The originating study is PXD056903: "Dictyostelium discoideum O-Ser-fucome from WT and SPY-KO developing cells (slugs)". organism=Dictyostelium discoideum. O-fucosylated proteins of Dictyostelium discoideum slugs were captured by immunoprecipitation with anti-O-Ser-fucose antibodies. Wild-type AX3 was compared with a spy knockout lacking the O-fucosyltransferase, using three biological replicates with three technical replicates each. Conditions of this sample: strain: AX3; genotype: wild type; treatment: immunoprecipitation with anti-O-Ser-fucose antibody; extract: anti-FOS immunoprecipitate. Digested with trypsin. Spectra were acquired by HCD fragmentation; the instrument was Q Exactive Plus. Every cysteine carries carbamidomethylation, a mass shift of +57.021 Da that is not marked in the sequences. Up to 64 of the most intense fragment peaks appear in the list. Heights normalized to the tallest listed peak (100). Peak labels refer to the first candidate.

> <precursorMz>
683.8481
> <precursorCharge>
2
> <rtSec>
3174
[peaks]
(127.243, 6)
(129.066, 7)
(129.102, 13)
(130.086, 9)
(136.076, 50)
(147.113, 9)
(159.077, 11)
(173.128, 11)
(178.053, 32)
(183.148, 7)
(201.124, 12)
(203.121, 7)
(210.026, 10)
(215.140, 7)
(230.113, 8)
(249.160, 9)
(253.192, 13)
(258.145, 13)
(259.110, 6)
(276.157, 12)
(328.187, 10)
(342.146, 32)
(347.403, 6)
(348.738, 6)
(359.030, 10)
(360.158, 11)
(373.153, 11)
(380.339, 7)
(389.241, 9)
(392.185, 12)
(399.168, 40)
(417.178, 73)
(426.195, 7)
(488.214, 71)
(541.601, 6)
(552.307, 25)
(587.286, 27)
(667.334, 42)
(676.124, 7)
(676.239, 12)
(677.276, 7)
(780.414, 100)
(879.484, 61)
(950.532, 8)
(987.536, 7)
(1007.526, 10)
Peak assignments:
| m/z | ion |
|---|---|
| 147.113 | y1 +K |
| 276.157 | y2 +E |
| 389.241 | y3 +I |
| 552.307 | y4 +Y |
| 667.334 | y5 +D |
| 780.414 | y6 +I |
| 879.484 | y7 +V |
| 950.532 | y8 +A |
| 259.110 | b2 +[-17.0265]-QF |
| 360.158 | b3 +T |
| 417.178 | b4 +G |
| 488.214 | b5 +A |
| 587.286 | b6 +V |
| 129.102 | y1-18 |
| 130.086 | y1-17 |
| 258.145 | y2-18 |
| 342.146 | b3-18 |
| 399.168 | b4-18 |
| 129.066 | internal GA |
| 159.077 | internal TG |
| 230.113 | internal TGA |
| 328.187 | internal VID |
| 392.185 | internal IDY |
| 136.076 | Imm-Y |
Peptide call: [-17.0265]-QFTGAVIDYIEK (99%)
Elemental formula: C64H95N13O20; Theoretical neutral mass: 1365.6816 Da; Precursor error: +0.0 ppm; Explained intensity: 76%; Taxon: Dictyostelium discoideum